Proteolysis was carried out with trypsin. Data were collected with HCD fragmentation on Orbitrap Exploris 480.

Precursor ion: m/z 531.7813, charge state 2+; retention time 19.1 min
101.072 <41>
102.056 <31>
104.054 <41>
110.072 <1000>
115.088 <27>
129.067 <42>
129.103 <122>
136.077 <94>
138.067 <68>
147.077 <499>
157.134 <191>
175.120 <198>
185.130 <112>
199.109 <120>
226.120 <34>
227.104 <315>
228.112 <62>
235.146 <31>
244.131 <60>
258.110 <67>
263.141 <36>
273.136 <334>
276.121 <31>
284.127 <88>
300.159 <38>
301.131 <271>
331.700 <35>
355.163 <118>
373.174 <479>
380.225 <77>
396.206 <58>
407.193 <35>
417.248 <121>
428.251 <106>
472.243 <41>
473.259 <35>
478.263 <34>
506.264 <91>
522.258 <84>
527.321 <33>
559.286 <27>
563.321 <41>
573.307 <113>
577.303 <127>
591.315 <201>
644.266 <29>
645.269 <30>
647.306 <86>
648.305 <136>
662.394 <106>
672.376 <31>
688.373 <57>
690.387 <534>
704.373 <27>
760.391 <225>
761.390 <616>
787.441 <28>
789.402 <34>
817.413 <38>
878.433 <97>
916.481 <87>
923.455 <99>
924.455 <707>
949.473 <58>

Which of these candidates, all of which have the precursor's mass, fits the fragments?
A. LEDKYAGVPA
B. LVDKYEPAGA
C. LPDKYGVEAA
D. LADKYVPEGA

D; LADKYVPEGA. In terms of matched b and y ions, the counts are 2 for A, 3 for B, 1 for C and 13 for D.

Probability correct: 99%
Marked peaks: 102.056 = Imm-E, 129.067 = y2-18, 136.077 = Imm-Y, 147.077 = y2, 157.134 = a2, 185.130 = b2, 258.110 = y3-18, 276.121 = y3, 284.127 = int(PEG), 300.159 = b3, 355.163 = y4-18, 373.174 = y4, 407.193 = int(DKY), 428.251 = b4, 472.243 = y5, 506.264 = int(DKYV), 563.321 = a5, 573.307 = b5-18, 591.315 = b5, 662.394 = a6, 672.376 = b6-18, 690.387 = b6, 787.441 = b7, 878.433 = y8, 916.481 = b8, 949.473 = y9
Probably mixed in: HYLDDLER, 2+, precursor 530.76. Ions: 175.120 = y1, 301.131 = b2, 417.248 = y3, 647.306 = y5, 760.391 = y6, 923.455 = y7